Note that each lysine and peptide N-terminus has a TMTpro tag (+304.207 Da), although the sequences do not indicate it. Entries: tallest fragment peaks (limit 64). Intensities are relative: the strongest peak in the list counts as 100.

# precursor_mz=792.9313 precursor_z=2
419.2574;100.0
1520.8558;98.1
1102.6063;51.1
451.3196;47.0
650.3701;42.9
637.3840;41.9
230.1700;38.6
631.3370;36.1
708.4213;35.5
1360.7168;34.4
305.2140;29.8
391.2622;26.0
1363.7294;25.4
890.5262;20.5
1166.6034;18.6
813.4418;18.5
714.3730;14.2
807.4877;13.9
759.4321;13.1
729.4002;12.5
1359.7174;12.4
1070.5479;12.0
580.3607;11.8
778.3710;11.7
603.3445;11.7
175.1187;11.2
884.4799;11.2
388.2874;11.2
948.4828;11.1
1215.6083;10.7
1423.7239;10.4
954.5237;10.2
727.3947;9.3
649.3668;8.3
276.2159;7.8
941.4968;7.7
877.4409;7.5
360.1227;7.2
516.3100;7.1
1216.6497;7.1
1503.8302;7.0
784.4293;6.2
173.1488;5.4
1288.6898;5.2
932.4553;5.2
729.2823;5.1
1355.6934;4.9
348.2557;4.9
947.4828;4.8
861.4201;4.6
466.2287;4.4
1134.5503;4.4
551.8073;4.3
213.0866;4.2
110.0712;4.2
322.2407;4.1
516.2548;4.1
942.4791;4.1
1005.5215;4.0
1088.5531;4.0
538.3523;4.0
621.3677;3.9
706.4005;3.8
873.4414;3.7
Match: NPDM(+15.99)VAGEK
Confidence: 0.99
Mods: oxidation on M4
Chemical formula: C55[13C]14H115N13[15N]4O22S
Mass error: +0.4 ppm
Intensity explained: 55%
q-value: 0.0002
Source protein: Eukaryotic translation initiation factor 2 subunit 2 (Eif2s2, Q99L45)
Residues: 189-197
Organism: Mus musculus
Peak annotations: y1 451.32 | y2 580.36 | y3 637.38 | y4 708.42 | y5 807.49 | y6 954.52 | y8 1166.60 | b1 419.26 | b2 516.31 | b3 631.34 | b4 778.37 | b5 877.44 | b6 948.48 | b8 1134.55 | y6-CH4SO 890.53 | y8-CH4SO 1102.61 | b4-CH4SO 714.37 | b5-CH4SO 813.44 | b6-CH4SO 884.48 | b7-CH4SO 941.50 | b8-CH4SO 1070.55 | a1 391.26 | a3 603.34 | int PDM(+15.99) 360.12 | cleaved tag 305.21

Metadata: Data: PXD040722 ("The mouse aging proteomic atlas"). The specimen is from Mus musculus. Peptides were produced with trypsin as the protease. Spectrometer: Orbitrap Fusion Lumos.